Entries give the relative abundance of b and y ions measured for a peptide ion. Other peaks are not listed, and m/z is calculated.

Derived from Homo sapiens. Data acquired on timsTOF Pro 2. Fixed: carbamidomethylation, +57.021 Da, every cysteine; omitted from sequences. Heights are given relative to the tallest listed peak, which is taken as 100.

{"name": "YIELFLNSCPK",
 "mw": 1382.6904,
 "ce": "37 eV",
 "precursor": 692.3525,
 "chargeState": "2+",
 "Mz": [1107.550,980.509,978.508,865.424,718.355,666.350,605.271,519.281,491.228,406.197,404.196,277.155,244.166],
 "h": [39,12,34,68,100,22,82,66,27,10,27,22,34],
 "label": ["y9","b8","y8","y7","y6","b5","y5","b4","y4","b3","y3","b2","y2"]}

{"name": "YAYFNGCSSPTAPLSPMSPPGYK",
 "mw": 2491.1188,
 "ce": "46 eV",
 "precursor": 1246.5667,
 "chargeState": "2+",
 "Mz": [1529.673,1248.499,1244.634,1173.597,1050.399,876.428,659.282,561.303,464.250,310.176],
 "h": [15,59,17,100,38,61,17,15,35,52],
 "label": ["b14","b11","y12","y11","b9","y8","b5","y5","y4","y2"]}

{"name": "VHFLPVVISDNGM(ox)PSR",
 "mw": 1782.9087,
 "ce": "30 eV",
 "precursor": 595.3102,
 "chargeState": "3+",
 "Mz": [1107.620,879.362,792.477,713.363,693.408,677.304,594.340,497.287,384.203],
 "h": [25,42,62,35,100,29,40,58,60],
 "label": ["b10","y8","b7","b13++","b6","y6","b5","b4","b3"]}

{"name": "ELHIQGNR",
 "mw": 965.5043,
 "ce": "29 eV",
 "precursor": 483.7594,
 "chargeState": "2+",
 "Mz": [837.469,792.400,724.385,587.326,493.277,474.242,380.193,346.183],
 "h": [2,8,23,100,6,59,33,23],
 "label": ["y7","b7","y6","y5","b4","y4","b3","y3"]}

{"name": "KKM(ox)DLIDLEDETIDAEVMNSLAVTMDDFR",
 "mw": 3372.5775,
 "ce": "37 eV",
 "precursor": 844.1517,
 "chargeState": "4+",
 "Mz": [1246.101,1217.608,1154.551,1110.524,987.982,963.950,954.435,883.398,838.408,814.376,784.329,683.282,609.308,552.241,534.263,437.214],
 "h": [77,58,18,67,70,65,100,17,67,17,40,18,73,17,52,47],
 "label": ["b22++","b10","y10","b19++","b17++","y17++","y8","y7","b14++","y14++","y6","y5","b10++","y4","y9++","y3"]}

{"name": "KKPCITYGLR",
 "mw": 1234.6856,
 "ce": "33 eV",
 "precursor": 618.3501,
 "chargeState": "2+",
 "Mz": [979.503,891.476,882.450,722.420,609.336,508.288,257.197],
 "h": [100,7,28,48,16,36,19],
 "label": ["y8","b7","y7","y6","y5","y4","b2"]}

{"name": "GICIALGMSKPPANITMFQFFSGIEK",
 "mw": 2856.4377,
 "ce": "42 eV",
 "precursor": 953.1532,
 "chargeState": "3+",
 "Mz": [1334.645,1233.597,1225.643,1172.097,1115.555,1021.524,827.430,515.265,446.261,444.228,331.143],
 "h": [31,29,26,45,71,42,100,54,26,93,27],
 "label": ["y11","y10","b12","y21++","y20++","y18++","y7","b5","y4","b4","b3"]}